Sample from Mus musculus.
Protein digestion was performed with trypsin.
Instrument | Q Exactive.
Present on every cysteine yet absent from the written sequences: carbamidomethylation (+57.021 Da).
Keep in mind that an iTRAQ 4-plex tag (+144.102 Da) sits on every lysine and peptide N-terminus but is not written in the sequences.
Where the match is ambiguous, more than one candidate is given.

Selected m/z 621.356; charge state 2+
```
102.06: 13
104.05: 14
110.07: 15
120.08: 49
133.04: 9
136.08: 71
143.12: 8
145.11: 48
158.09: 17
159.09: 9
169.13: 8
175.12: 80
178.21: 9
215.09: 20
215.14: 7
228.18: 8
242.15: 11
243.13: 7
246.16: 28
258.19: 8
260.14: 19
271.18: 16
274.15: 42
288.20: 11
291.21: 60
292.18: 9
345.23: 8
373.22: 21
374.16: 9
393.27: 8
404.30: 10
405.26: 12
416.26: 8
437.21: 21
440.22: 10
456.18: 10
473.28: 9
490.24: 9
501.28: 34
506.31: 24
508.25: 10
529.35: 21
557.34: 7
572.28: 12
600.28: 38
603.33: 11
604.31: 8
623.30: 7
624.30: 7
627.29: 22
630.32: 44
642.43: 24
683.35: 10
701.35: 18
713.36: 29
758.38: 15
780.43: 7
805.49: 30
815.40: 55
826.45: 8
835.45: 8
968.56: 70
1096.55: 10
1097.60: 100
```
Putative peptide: EYYLLQLR, 0.99
PTMs: only the fixed ones | Bonds covered: 7 of 7 | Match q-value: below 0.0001 | Measured neutral mass: 1240.697 Da | Order taken from the database: none
What each peak is: 102.06 immonium E, 136.08 immonium Y, 145.11 whole tag, 158.09 y1-NH3, 175.12 y1, 246.16 a1, 271.18 y2-NH3, 274.15 b1, 288.20 y2, 416.26 y3, 437.21 b2, 440.22 int. YYL, 529.35 y4, 572.28 a3, 600.28 b3, 642.43 y5, 713.36 b4, 805.49 y6, 826.45 b5, 968.56 y7